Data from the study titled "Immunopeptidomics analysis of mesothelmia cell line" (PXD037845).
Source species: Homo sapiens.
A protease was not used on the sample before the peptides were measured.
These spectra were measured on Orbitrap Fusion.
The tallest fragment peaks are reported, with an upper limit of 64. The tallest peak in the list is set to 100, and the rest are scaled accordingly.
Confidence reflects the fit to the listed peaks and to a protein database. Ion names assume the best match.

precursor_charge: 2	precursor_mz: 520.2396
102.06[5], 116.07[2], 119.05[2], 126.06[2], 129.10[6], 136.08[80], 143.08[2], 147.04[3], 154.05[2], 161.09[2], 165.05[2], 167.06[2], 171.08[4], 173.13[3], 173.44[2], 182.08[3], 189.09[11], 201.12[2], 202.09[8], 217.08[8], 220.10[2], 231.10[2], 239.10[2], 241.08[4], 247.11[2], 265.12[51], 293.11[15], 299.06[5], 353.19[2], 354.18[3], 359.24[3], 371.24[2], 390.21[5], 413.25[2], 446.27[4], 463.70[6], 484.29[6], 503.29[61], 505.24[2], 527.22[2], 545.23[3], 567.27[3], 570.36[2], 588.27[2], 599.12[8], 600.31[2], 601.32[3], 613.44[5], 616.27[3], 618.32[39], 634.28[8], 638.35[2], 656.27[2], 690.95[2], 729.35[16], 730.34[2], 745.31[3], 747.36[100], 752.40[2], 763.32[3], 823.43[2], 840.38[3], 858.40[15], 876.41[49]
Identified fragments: 446.27: y4 | 503.29: y5 | 618.32: y6 | 747.36: y7 | 876.41: y8 | 293.11: b2 | 201.12: y2-H2O | 600.31: y6-H2O | 729.35: y7-H2O | 730.34: y7-NH3 | 858.40: y8-H2O | 265.12: a2 | 102.06: E immonium | 136.08: Y immonium
Peptide call: YEEDGARSI
Assignment confidence: 0.55
Other candidates: YEEDGSRAI (confidence 0.35)
Another sequence also explains some of the peaks.
Observed mass: 1038.465 Da